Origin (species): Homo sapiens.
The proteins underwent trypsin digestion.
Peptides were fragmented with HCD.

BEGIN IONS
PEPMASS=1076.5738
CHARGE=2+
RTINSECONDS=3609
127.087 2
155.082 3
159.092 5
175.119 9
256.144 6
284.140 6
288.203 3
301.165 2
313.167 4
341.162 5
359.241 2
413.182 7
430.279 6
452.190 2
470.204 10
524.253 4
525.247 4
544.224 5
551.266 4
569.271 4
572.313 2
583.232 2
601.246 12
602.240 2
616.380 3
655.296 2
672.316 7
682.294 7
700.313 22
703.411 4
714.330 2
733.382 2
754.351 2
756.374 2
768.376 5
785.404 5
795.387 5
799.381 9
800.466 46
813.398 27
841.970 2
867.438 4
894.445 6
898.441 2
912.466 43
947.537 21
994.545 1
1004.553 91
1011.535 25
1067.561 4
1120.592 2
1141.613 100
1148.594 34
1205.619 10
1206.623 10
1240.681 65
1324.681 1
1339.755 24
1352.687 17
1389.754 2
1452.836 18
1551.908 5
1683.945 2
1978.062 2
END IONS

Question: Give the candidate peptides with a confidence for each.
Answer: GPWEMVLVVHGFPSSVAALR
Confidence: firm, 99%
Lower-ranked matches: n/a

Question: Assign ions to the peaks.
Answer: 175.119 [y1], 288.203 [y2], 359.241 [y3], 430.279 [y4], 616.380 [y6], 703.411 [y7], 800.466 [y8], 947.537 [y9], 1004.553 [y10], 1141.613 [y11], 1240.681 [y12], 1339.755 [y13], 1452.836 [y14], 1551.908 [y15], 841.970 [y16^2], 155.082 [b2], 341.162 [b3], 470.204 [b4], 601.246 [b5], 700.313 [b6], 813.398 [b7], 912.466 [b8], 1011.535 [b9], 1148.594 [b10], 1205.619 [b11], 1352.687 [b12], 452.190 [b4-H2O], 583.232 [b5-H2O], 795.387 [b7-H2O], 127.087 [a2], 313.167 [a3], 672.316 [a6], 785.404 [a7], 1324.681 [a12], 1067.561 [precursor-H2O^2], 256.144 [PW-CO internal], 284.140 [PW internal], 413.182 [PWE internal], 544.224 [PWEM internal], 756.374 [PWEMVL internal], 159.092 [imm. W], 1206.623 [b11 13C]